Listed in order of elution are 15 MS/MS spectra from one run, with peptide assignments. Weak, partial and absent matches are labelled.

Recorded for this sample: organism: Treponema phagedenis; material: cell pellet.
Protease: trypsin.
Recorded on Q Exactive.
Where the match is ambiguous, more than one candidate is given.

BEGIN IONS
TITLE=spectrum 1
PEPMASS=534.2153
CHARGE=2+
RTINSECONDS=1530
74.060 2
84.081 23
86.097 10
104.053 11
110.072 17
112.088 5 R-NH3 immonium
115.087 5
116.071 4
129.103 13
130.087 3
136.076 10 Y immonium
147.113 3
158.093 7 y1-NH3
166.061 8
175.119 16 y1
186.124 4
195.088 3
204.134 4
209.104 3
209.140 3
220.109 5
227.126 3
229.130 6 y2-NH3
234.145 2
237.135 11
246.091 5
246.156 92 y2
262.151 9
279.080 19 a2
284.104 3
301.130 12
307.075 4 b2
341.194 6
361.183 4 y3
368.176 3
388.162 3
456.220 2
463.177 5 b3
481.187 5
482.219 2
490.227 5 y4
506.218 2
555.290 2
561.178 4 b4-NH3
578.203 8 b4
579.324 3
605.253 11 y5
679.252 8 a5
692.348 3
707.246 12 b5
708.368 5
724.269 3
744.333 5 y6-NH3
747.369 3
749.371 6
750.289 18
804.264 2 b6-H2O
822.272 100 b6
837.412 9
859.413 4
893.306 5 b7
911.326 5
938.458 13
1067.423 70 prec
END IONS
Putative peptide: C[Pyro-carbamidomethyl]YRDEDAR (75%)

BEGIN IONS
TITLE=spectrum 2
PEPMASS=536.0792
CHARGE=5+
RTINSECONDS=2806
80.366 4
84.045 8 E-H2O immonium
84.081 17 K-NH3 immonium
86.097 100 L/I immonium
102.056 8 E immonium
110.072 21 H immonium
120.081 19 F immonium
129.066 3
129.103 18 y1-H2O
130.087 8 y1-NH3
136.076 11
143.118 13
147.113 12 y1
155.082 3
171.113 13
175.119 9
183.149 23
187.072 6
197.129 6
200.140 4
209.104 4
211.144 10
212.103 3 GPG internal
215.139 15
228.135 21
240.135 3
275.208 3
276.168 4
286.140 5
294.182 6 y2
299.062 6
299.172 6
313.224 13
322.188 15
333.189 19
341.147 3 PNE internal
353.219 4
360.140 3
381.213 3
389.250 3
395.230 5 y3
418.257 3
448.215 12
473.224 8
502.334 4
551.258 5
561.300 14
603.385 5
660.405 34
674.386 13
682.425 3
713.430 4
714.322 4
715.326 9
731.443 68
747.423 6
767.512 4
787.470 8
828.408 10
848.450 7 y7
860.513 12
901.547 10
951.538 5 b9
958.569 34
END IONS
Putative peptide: HKIPTIGFGPGAEDQAHAPNEITFK with an M+1 precursor (60%)

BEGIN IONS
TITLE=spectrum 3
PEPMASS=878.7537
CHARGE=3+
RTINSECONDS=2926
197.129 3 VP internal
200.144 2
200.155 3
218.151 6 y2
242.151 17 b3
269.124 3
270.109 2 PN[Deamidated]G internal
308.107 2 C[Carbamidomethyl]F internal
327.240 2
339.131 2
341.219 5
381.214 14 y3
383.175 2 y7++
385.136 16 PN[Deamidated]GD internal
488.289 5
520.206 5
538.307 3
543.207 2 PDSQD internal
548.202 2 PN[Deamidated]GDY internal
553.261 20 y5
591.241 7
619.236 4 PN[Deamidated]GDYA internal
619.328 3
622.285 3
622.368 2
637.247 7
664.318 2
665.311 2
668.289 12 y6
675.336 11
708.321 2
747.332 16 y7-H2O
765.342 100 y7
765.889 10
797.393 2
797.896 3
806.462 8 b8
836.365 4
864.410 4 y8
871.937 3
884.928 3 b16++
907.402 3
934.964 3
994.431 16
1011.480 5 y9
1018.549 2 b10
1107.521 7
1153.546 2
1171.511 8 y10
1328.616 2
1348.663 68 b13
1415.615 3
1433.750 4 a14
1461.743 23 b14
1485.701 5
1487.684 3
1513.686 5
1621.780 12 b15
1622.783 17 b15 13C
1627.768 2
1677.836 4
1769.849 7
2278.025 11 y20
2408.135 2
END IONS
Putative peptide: AGLISAHRPDSQDIC[Carbamidomethyl]FVPN[Deamidated]GDYAK with an M+2 precursor (90%)

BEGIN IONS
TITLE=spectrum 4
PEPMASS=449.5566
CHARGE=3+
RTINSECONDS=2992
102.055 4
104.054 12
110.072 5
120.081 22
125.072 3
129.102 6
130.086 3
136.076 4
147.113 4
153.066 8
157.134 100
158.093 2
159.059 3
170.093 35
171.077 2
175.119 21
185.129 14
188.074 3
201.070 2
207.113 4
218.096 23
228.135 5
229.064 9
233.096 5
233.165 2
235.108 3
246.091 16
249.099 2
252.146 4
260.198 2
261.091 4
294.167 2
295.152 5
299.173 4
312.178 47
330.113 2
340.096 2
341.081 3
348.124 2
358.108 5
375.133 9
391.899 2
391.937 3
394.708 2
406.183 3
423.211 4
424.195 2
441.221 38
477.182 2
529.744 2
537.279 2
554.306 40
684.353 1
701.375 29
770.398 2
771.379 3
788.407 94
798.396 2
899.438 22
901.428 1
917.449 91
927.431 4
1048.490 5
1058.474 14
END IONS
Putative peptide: no confident match

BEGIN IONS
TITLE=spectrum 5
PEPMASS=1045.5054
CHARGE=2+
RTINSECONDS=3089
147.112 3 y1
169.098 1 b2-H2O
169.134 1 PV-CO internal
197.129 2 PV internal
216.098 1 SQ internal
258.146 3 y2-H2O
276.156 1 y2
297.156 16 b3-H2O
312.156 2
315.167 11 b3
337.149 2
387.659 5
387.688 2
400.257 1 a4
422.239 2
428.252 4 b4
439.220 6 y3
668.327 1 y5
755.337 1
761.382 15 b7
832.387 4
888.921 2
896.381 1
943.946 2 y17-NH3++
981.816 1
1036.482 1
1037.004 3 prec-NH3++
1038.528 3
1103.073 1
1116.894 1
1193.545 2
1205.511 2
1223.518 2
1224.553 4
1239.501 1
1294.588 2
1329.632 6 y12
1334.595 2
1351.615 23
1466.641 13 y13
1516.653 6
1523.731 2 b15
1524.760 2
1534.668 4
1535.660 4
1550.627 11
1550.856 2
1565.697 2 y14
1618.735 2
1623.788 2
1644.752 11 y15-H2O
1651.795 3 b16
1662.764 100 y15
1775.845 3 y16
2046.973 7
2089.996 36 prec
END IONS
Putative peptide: VSQLPVDGTFPTGTTQYEK with a sodium ion in place of a proton (+21.982 Da); the site is not settled (90%)

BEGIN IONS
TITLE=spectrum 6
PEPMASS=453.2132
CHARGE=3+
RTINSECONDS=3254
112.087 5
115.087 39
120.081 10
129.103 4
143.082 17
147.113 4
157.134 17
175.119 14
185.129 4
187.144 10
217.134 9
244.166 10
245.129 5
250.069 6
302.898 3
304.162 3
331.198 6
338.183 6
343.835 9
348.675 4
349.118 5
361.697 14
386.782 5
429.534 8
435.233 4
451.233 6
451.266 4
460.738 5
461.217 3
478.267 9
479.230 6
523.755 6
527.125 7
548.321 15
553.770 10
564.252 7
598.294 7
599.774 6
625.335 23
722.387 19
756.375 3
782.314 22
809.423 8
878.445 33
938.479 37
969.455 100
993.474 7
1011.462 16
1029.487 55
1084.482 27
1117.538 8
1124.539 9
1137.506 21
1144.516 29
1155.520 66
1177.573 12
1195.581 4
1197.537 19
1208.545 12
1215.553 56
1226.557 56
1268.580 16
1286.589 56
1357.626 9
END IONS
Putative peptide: no confident match

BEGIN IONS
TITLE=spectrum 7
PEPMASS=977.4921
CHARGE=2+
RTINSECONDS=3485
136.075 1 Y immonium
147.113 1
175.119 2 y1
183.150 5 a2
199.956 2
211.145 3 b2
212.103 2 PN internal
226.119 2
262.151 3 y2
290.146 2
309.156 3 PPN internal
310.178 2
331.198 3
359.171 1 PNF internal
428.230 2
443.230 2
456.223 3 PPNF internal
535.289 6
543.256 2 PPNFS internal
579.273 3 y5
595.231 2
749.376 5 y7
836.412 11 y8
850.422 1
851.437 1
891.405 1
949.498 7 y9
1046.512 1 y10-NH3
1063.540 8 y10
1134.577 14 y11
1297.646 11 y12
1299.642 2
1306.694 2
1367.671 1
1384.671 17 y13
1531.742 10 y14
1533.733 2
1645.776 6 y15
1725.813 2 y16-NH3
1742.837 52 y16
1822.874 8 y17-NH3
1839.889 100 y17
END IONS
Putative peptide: IPPNFSYANISGLSTESR with an M+1 precursor (99%)

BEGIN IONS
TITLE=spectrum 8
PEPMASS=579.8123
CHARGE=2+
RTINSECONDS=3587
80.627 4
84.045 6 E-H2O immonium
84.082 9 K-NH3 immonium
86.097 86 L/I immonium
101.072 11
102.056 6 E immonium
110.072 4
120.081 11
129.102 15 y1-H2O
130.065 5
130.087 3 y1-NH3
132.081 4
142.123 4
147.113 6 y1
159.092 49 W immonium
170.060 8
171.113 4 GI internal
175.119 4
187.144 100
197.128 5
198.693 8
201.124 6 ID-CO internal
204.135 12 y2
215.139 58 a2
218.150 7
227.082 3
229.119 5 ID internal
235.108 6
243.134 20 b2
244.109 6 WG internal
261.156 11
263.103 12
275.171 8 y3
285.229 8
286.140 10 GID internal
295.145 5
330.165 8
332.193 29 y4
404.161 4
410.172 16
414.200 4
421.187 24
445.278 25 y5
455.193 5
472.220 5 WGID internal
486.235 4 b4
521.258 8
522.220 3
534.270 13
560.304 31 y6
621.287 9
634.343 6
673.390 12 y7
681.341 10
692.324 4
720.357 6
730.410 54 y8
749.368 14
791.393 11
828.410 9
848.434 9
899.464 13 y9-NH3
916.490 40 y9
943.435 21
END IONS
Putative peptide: LEWGIDLGAGK (99%)

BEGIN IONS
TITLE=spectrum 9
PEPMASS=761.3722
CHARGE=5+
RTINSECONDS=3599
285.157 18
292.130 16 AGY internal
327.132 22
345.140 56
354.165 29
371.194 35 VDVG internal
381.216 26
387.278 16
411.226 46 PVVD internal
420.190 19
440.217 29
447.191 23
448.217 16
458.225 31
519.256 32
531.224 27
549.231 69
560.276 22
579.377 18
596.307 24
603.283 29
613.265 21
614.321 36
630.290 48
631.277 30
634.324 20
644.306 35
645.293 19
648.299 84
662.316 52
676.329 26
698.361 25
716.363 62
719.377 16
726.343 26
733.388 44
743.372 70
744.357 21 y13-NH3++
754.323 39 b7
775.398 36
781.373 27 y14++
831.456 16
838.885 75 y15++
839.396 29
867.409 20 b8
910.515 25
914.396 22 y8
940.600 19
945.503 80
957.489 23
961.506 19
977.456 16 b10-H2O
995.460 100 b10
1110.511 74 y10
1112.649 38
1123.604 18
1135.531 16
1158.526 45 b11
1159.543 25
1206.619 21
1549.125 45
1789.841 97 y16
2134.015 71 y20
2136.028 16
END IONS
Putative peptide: EAMEHGVLAGYPVVDVGSTVLDGKEHPVDSSEMAFK with an M+2 precursor (90%)

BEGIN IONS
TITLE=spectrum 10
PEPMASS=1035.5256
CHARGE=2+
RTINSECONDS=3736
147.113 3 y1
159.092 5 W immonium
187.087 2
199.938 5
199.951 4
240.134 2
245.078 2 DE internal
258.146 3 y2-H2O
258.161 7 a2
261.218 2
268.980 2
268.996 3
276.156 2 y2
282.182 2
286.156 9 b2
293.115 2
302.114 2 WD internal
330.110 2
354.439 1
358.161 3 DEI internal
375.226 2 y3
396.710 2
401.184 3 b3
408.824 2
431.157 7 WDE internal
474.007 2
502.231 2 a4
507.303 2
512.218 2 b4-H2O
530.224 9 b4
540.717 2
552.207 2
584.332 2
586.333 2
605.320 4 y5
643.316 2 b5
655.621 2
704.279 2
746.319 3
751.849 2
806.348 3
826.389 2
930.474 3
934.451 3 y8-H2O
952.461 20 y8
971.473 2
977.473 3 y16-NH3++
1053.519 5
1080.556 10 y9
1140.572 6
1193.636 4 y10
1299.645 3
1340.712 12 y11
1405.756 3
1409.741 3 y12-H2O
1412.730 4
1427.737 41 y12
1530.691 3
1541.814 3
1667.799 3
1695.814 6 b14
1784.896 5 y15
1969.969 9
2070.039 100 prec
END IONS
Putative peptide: VWDEISFIKPVETEVEK, carrying a sodium ion in place of a proton (+21.982 Da) at an undetermined site (90%)

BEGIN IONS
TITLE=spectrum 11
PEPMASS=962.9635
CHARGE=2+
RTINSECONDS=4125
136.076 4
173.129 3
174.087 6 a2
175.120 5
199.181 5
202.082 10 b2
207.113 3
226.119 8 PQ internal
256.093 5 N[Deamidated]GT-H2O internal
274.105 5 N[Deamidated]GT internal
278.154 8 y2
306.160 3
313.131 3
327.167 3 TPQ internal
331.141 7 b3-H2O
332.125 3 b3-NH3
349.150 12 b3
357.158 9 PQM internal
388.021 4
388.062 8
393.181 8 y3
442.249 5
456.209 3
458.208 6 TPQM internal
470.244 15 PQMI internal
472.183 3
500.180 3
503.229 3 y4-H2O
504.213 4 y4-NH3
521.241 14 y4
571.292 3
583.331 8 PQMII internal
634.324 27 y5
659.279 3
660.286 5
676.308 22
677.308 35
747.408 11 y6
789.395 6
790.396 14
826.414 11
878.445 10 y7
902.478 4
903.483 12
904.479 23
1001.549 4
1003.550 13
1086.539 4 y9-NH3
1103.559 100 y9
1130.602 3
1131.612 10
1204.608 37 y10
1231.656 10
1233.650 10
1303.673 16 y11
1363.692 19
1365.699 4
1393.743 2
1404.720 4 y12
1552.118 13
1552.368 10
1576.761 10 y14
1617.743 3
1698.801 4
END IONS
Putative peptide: NSFN[Deamidated]GTVTPQMIIQDMK (90%)

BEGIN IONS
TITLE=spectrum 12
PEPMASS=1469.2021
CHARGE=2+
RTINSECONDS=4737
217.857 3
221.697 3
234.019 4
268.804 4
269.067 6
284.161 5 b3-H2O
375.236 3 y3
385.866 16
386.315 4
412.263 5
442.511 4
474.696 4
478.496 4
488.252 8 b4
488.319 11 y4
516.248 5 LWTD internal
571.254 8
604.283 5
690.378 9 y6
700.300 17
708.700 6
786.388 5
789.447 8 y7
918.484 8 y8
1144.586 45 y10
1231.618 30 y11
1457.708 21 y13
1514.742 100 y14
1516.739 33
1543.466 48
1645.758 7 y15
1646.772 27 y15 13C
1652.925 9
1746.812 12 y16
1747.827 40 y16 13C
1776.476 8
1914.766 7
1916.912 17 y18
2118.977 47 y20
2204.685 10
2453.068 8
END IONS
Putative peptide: TSLWTDISDGLTMGPESPEEVSDITVR with an M+2 precursor (99%)

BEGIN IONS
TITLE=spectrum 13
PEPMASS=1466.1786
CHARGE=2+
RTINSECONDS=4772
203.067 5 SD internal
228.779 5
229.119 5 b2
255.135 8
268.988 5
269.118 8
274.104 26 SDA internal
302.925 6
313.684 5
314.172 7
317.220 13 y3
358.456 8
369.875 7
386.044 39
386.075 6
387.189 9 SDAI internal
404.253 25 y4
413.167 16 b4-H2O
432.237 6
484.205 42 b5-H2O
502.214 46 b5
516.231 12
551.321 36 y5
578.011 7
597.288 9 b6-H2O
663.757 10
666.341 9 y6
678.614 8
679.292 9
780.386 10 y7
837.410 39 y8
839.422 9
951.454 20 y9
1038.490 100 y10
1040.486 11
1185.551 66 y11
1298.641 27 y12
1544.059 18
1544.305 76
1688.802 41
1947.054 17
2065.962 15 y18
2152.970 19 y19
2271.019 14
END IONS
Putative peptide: EVSDAIYSSQYFQNLFSNGNDFSGLK with an M+1 precursor (90%); EVSDAIYSSQYFQN[Deamidated]LFSNGNDFSGLK (5%)
The 1 Da shift has two readings: isotope or deamidation.

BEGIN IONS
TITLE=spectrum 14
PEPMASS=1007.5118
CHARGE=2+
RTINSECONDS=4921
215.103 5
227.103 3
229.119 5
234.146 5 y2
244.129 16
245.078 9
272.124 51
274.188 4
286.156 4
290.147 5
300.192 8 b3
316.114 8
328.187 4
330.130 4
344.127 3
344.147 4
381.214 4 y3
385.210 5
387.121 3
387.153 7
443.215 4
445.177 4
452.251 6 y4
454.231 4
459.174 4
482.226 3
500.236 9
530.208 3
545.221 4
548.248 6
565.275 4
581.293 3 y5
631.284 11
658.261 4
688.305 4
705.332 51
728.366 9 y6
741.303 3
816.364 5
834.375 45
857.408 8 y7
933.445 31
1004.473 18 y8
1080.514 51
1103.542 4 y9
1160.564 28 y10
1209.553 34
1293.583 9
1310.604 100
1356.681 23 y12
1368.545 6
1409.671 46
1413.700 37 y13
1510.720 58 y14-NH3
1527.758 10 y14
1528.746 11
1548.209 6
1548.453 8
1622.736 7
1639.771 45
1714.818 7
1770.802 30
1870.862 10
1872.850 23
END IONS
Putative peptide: SIVWNGPVGVFEFEAFSK with an M+1 precursor (80%); SVIWNGPVGVFEFEAFSK with an M+1 precursor (5%)
Different peptides fit this precursor.

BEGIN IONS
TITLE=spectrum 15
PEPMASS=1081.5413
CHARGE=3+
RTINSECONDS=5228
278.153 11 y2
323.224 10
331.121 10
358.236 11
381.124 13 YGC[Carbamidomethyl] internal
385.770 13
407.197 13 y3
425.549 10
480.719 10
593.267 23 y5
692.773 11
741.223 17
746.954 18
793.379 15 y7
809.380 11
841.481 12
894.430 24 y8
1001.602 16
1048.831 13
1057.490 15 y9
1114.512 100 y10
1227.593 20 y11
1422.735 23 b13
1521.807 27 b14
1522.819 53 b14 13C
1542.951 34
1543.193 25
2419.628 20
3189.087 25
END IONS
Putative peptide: VTTC[Carbamidomethyl]LNPLHTTLAVYGC[Carbamidomethyl]LLGYTSIADEMK with an M+1 precursor (90%)